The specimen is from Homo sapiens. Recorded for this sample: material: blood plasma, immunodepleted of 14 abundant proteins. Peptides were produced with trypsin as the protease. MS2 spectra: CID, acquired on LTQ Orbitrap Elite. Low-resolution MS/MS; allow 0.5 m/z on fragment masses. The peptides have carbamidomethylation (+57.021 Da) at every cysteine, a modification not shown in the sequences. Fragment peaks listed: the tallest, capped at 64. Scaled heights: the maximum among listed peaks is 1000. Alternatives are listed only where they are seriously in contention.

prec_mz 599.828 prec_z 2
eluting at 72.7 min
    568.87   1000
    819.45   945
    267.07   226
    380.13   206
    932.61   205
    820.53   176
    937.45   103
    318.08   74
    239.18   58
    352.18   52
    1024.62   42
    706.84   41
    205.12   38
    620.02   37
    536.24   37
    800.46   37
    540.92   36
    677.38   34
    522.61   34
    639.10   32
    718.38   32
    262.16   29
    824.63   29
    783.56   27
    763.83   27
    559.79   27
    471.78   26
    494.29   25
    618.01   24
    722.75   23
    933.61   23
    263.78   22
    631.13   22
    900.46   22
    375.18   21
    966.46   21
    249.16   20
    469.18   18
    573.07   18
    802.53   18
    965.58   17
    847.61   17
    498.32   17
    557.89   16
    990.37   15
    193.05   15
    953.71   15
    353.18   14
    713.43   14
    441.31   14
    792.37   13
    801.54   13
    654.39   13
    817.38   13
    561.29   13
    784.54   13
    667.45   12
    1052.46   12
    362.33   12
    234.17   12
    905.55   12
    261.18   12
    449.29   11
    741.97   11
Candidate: [+27.9949]-THLPEVFLSK [likely, 70%] / T[+27.9949]HLPEVFLSK [long shot, 15%] / none of these [long shot, 15%]
Measured neutral mass: 1197.641 Da
Assigned peaks (top candidate):
- a2, 239.18
- b2-H2O, 249.16
- b2, 267.07
- a3, 352.18
- b3, 380.13
- y4, 494.29
- a6, 677.38
- y7, 819.45
- y7 13C, 820.53
- y8, 932.61
- y8 13C, 933.61
- a8, 937.45
- a9, 1024.62